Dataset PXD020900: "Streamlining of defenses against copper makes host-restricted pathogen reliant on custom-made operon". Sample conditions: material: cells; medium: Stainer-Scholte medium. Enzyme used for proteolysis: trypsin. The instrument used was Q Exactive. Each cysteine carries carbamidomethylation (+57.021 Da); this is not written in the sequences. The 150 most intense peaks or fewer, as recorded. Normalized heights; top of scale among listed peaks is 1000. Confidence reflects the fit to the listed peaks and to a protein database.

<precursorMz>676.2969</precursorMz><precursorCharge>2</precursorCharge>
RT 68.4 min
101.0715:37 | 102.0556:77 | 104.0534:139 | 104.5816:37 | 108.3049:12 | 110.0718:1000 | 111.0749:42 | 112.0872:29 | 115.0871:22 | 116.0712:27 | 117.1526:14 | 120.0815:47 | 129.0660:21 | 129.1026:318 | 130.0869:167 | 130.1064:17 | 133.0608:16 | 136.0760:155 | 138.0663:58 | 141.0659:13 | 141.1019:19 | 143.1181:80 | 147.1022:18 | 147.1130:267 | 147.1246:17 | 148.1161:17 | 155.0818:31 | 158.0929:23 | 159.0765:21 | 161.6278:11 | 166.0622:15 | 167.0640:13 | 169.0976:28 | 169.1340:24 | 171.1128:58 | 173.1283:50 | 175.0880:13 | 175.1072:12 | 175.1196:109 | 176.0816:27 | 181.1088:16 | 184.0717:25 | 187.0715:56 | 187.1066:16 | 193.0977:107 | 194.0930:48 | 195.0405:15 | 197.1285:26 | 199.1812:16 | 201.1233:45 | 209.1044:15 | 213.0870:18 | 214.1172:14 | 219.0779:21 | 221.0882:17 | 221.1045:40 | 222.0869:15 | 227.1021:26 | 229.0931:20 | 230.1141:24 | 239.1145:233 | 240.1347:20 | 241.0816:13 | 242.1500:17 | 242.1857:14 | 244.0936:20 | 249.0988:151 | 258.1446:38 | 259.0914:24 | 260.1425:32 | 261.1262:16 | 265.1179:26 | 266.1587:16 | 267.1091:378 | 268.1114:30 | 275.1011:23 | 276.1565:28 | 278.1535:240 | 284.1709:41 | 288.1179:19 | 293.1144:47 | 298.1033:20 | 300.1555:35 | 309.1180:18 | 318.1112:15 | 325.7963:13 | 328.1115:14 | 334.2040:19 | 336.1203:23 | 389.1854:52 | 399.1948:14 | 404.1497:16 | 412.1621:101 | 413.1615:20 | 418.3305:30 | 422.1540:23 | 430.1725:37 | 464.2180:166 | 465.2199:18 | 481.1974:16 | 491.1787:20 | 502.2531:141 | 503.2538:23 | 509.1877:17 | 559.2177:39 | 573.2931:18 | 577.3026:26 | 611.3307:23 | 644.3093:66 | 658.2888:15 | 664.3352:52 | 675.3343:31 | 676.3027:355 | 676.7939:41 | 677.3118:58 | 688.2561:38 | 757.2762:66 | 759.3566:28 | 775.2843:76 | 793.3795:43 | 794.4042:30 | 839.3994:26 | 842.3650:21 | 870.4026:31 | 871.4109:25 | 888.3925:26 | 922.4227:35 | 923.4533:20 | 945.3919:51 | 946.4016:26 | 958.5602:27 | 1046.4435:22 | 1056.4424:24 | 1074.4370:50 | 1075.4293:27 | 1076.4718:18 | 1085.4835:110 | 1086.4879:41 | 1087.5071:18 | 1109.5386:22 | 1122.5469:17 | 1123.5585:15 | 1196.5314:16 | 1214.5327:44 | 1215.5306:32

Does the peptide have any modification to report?
No, there is none to report.

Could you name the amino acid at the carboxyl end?
Residue: lysine (K).

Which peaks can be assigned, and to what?
147.11: y1 +K; 278.15: y2 +M; 464.22: y4 +GE; 577.30: y5 +I; 664.34: y6 +S; 793.38: y7 +E; 922.42: y8 +E; 1085.48: y9 +Y; 1214.53: y10 +E; 267.11: b2 +HE; 430.17: b3 +Y; 559.22: b4 +E; 688.26: b5 +E; 775.28: b6 +S; 945.39: b8 +IG; 1074.44: b9 +E; 129.10: y1-H2O; 130.09: y1-NH3; 260.14: y2-H2O; 261.13: y2-NH3; 389.19: y3-H2O; 249.10: b2-H2O; 412.16: b3-H2O; 757.28: b6-H2O; 239.11: a2; 1046.44: a9; 143.12: int IG-CO; 159.08: int GE-CO; 171.11: int IG; 173.13: int SI-CO; 187.07: int GE; 201.12: int SI; 240.13: int SIG-H2O; 241.08: int EE-H2O; 258.14: int SIG; 259.09: int EE; 265.12: int EY-CO; 275.10: int EY-H2O; 293.11: int EY; 300.16: int IGE; 318.11: int GEM; 422.15: int EYE; 509.19: int YEES; 102.06: imm. E; 104.05: imm. M; 110.07: imm. H; 136.08: imm. Y; 111.07: imm. H+i; 130.11: y1-H2O+i; 148.12: y1+i; 268.11: b2+i; 413.16: b3-H2O+i; 465.22: y4+i; 946.40: b8+i; 1086.49: y9+i; 1215.53: y10+i

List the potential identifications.
1. HEYEESIGEMK [almost certain, 99%]

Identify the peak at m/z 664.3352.
At m/z 664.3352: y6, corresponding to the last 6 residues (SIGEMK), charge 1+.

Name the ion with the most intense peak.
m/z 110.0718 = imm. H; the immonium ion of histidine.

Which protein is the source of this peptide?
Bacterioferritin (bfr, A0ABR4RG81), residues 43 to 53.

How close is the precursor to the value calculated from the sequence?
Calculated m/z 676.2954 implies an error of +2.3 ppm.